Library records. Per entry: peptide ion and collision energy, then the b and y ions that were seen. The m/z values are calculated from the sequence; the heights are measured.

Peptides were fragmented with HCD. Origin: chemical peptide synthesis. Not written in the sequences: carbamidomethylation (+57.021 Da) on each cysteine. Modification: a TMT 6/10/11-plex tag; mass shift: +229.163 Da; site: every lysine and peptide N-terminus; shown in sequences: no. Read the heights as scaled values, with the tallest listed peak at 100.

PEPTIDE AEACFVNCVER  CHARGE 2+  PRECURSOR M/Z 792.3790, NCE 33
	m=808.386 h=100 = b(5)
	m=175.119 h=87 = y(1)
	m=1154.508 h=70 = y(9)
	m=430.250 h=65 = b(2)
	m=661.318 h=59 = b(4)
	m=1283.551 h=56 = y(10)
	m=301.207 h=54 = b(1)
	m=907.455 h=52 = b(6)
	m=1021.497 h=46 = b(7)
	m=1409.639 h=38 = b(10)
	m=1083.471 h=31 = y(8)
	m=501.287 h=29 = b(3)
	m=1181.528 h=26 = b(8)
	m=923.440 h=21 = y(7)
	m=677.304 h=18 = y(5)
	m=776.372 h=15 = y(6)
	m=304.162 h=13 = y(2)
	m=563.261 h=6 = y(4)

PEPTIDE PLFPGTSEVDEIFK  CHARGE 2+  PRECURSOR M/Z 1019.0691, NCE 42
	m=440.307 h=100 = b(2)
	m=587.375 h=44 = b(3)
	m=376.276 h=35 = y(1)
	m=523.344 h=30 = y(2)
	m=765.471 h=14 = y(4)
	m=636.428 h=11 = y(3)
	m=327.223 h=8 = b(1)
	m=880.498 h=5 = y(5)
	m=1450.763 h=4 = y(11)
	m=741.450 h=3 = b(5)
	m=979.566 h=3 = y(6)
	m=1058.572 h=3 = b(8)
	m=1272.667 h=3 = b(10)
	m=842.497 h=2 = b(6)
	m=1195.641 h=2 = y(8)
	m=1401.710 h=2 = b(11)
	m=929.529 h=1 = b(7)
	m=1108.609 h=1 = y(7)

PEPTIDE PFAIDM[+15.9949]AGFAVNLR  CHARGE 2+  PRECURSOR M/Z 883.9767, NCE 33
	m=773.440 h=100 = b(5)
	m=545.328 h=89 = b(3)
	m=474.291 h=59 = b(2)
	m=175.119 h=57 = y(1)
	m=658.413 h=44 = b(4)
	m=847.478 h=26 = y(8)
	m=994.514 h=19 = y(9)
	m=776.441 h=17 = y(7)
	m=288.203 h=11 = y(2)
	m=402.246 h=11 = y(3)
	m=1048.533 h=8 = b(8)
	m=501.314 h=7 = y(4)
	m=572.352 h=7 = y(5)
	m=1109.541 h=7 = y(10)
	m=719.420 h=6 = y(6)
	m=1266.639 h=6 = b(10)
	m=920.475 h=5 = b(6)
	m=327.223 h=4 = b(1)
	m=991.512 h=4 = b(7)
	m=1293.662 h=4 = y(12)
	m=1222.625 h=3 = y(11)
	m=1195.602 h=2 = b(9)
	m=1440.730 h=2 = y(13)

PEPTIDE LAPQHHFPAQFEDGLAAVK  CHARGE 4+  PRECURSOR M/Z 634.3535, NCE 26
	m=602.304 h=100 = b(14)^3
	m=902.952 h=85 = b(14)^2
	m=475.344 h=63 = y(2)
	m=546.381 h=63 = y(3)
	m=376.276 h=61 = y(1)
	m=617.418 h=47 = y(4)
	m=663.678 h=27 = b(16)^3
	m=639.998 h=26 = b(15)^3
	m=678.872 h=22 = b(10)^2
	m=583.297 h=18 = b(13)^3
	m=959.494 h=15 = b(15)^2
	m=752.407 h=12 = b(11)^2
	m=816.928 h=10 = b(12)^2
	m=544.954 h=9 = b(12)^3
	m=874.441 h=8 = b(13)^2
	m=530.798 h=7 = b(7)^2
	m=452.917 h=5 = b(10)^3
	m=614.843 h=5 = b(9)^2
	m=1030.531 h=5 = b(17)^2
	m=309.213 h=4 = y(4)^2
	m=687.357 h=4 = b(17)^3
	m=995.013 h=4 = b(16)^2
	m=238.176 h=3 = y(2)^2
	m=457.264 h=3 = b(6)^2
	m=501.940 h=3 = b(11)^3
	m=1060.589 h=3 = b(7)
	m=273.694 h=2 = y(3)^2
	m=787.524 h=2 = y(6)
	m=902.551 h=2 = y(7)
	m=579.325 h=1 = b(8)^2
	m=730.502 h=1 = y(5)
	m=913.521 h=1 = b(6)

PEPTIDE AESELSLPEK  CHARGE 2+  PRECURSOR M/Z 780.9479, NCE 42
	m=602.371 h=100 = y(3)
	m=646.325 h=70 = b(4)
	m=846.441 h=56 = b(6)
	m=376.276 h=50 = y(1)
	m=759.409 h=42 = b(5)
	m=430.250 h=37 = b(2)
	m=301.207 h=32 = b(1)
	m=517.282 h=22 = b(3)
	m=715.455 h=14 = y(4)
	m=802.487 h=13 = y(5)
	m=959.525 h=11 = b(7)
	m=505.318 h=9 = y(2)
	m=915.571 h=4 = y(6)
	m=1044.614 h=2 = y(7)
	m=1131.646 h=2 = y(8)
	m=1260.688 h=2 = y(9)
	m=1185.620 h=1 = b(9)